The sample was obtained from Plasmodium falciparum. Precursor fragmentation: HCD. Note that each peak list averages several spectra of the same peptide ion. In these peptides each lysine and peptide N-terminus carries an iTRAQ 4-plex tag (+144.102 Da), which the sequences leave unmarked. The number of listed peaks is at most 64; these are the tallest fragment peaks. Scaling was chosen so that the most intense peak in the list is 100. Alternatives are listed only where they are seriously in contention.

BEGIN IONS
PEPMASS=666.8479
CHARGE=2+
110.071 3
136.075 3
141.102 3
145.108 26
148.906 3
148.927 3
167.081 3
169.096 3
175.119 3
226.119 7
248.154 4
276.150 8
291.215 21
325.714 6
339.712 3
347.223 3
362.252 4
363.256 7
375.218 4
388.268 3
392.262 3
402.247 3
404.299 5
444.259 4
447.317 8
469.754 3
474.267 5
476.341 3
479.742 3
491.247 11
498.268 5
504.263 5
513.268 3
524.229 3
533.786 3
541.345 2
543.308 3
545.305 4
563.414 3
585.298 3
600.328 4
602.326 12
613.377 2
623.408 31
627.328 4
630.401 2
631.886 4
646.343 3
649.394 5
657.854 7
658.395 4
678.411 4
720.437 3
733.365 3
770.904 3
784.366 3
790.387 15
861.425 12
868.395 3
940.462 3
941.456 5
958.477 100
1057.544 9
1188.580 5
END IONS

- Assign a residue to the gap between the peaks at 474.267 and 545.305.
  Delta = 71.038; match: alanine (A) (residue mass 71.037).

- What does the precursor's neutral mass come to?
  1331.681 Da, where the mass equals 2 times (m/z − 1.00728).

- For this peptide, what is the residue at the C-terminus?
  R (arginine).

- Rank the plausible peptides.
  1) MVPAGMGAGLER (confident)

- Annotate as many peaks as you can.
  175.119 = y1, 474.267 = y4, 545.305 = y5, 602.326 = y6, 733.365 = y7, 790.387 = y8, 861.425 = y9, 958.477 = y10, 479.742 = y10++, 1057.544 = y11, 276.150 = b1, 375.218 = b2, 543.308 = b4, 600.328 = b5, 585.298 = y6-NH3, 940.462 = y10-H2O, 941.456 = y10-NH3, 248.154 = a1, 347.223 = a2, 141.102 = internal PA-CO, 169.096 = internal PA, 226.119 = internal PAG, 145.108 = cleaved tag

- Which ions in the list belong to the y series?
  y1, y4, y5, y6, y7, y8, y9, y10 and y11.

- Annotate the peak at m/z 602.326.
  Peak m/z 602.326 -> y6: the last 6 residues (GAGLER), charge 1+.

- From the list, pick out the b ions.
  b1, b2, b4 and b5.